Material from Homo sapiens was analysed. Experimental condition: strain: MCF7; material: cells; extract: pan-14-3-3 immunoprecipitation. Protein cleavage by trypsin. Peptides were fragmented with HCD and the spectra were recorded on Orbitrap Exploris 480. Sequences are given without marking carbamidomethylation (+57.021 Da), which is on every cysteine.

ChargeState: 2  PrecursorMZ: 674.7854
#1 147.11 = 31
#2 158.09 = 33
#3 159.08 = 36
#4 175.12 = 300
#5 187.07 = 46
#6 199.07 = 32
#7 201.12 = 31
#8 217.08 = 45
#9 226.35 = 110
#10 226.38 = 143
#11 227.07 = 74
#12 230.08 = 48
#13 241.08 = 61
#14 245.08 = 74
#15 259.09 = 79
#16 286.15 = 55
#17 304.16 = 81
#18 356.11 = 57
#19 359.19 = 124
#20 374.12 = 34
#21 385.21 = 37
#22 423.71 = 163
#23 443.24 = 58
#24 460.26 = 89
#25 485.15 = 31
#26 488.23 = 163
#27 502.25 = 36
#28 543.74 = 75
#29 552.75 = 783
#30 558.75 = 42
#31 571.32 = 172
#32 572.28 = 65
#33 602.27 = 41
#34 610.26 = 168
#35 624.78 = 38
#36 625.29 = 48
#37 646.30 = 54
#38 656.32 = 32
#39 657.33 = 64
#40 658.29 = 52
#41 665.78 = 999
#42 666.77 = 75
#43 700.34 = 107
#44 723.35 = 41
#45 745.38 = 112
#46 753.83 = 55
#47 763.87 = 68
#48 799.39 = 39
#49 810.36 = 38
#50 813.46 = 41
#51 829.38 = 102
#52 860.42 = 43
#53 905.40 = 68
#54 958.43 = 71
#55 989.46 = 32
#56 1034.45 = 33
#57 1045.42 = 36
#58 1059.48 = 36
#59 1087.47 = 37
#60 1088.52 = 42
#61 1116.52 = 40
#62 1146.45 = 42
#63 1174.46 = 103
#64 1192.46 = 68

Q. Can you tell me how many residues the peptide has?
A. Residue count: 10.

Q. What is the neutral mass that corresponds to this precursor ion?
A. 1347.556 Da, found by subtracting 1.00728 from the m/z and multiplying the difference by 2.

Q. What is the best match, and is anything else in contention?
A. EDEEEQERER
Conf.: 0.99
Could also be: nothing close

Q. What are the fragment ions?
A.
* 175.12 = y1
* 304.16 = y2
* 460.26 = y3
* 359.19 = y5(2+)
* 423.71 = y6(2+)
* 488.23 = y7(2+)
* 552.75 = y8(2+)
* 610.26 = y9(2+)
* 245.08 = b2
* 374.12 = b3
* 1045.42 = b8
* 1174.46 = b9
* 158.09 = y1-17
* 443.24 = y3-17
* 572.28 = y4-17
* 700.34 = y5-17
* 829.38 = y6-17
* 958.43 = y7-17
* 1087.47 = y8-17
* 543.74 = y8-18(2+)
* 227.07 = b2-18
* 356.11 = b3-18
* 485.15 = b4-18
* 217.08 = a2
* 1146.45 = a9
* 665.78 = precursor-18(2+)
* 241.08 = EE-18 internal
* 259.09 = EE internal

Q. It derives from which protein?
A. Ladinin-1 (LAD1, O00515), residues 21 to 30.

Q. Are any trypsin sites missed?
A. 1: after R8.